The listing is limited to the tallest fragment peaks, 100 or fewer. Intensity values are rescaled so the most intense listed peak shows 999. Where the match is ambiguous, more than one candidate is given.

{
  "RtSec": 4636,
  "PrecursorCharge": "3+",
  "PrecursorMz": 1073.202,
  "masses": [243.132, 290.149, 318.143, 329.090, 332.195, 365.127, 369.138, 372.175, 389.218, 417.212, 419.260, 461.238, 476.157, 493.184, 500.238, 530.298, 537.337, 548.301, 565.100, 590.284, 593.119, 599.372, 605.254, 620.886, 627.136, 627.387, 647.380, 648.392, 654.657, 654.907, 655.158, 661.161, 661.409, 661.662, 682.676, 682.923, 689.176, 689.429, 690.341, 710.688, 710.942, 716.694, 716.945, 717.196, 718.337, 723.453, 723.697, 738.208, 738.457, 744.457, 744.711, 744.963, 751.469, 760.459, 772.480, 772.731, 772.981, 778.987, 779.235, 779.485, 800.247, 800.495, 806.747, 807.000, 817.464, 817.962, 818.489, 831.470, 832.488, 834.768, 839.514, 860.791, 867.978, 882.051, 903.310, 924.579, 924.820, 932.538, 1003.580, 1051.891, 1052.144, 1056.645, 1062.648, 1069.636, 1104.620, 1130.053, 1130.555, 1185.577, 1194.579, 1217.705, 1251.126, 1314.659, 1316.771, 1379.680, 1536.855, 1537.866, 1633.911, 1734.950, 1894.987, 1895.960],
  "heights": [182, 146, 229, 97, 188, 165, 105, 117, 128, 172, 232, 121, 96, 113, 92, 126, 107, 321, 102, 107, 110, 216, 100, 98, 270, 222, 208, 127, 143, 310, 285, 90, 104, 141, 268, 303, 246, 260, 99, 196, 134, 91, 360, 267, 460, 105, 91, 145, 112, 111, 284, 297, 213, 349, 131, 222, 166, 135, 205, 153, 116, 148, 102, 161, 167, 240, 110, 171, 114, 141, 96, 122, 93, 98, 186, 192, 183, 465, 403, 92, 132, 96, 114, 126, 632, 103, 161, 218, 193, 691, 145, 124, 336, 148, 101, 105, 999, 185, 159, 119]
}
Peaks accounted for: 419.260 y4, 548.301 y5, 760.459 y7, 932.538 y9, 1003.580 y10, 1104.620 y11, 1217.705 y12, 1316.771 y13, 1536.855 y15, 1633.911 y16, 817.464 y16^2+, 1734.950 y17, 867.978 y17^2+, 1894.987 y18, 1130.053 y21^2+, 1314.659 y25^2+, 332.195 b3, 461.238 b4, 590.284 b5, 718.337 b7, 530.298 y5-H2O, 1185.577 y22-NH3^2+, 690.341 a7, 318.143 int. PGY, 365.127 int. C[Carbamidomethyl]GF, 372.175 int. IEE, 417.212 int. PGYV, 493.184 int. QC[Carbamidomethyl]GF, 817.962 y16^2+ iso1, 1130.555 y21^2+ iso1, 1537.866 y15 iso1
Match: AFIEEGAIQC[Carbamidomethyl]GFC[Carbamidomethyl]TPGYVLTATALVESGKK (0.99)
Mods: carbamidomethylation on C10 and carbamidomethylation on C13 | Formula: C143H225N35O45S2 | Share of listed intensity explained: 42% | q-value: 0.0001 | Protein: (2Fe-2S)-binding protein (Moth_1958, Q2RH33) | Protein's organism: Moorella thermoacetica | Observed mass: 3216.584 Da | Residues the ladder does not order: A1-I3, G6-A7, I8-Q9, C10-F12, G16-Y17, T22-A23, L24-V25, S27-K30

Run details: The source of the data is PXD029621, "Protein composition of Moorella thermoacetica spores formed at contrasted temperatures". The sample was taken from Moorella thermoacetica ATCC 39073. The study asks how sporulation temperature affects the structure and protein composition of Moorella thermoacetica spores. Spores were produced at the optimal (55 °C) or low-limit (45 °C) temperature, and total spore protein extracts were compared by label-free shotgun proteomics on three biological replicates per temperature. Spores lysed by bead beating, proteins given a short SDS-PAGE migration and in-gel trypsin digestion; nanoLC C18 75-min gradient on a Q Exactive Plus, data-dependent HCD, label-free spectral counting. The sample: strain: ATCC 39073; material: spores; treatment: sporulation at 55 °C; medium: meat liver agar; extract: total spore protein extract. The digesting enzyme was trypsin. Peptides were fragmented with HCD and the spectra were recorded on Exactive Plus.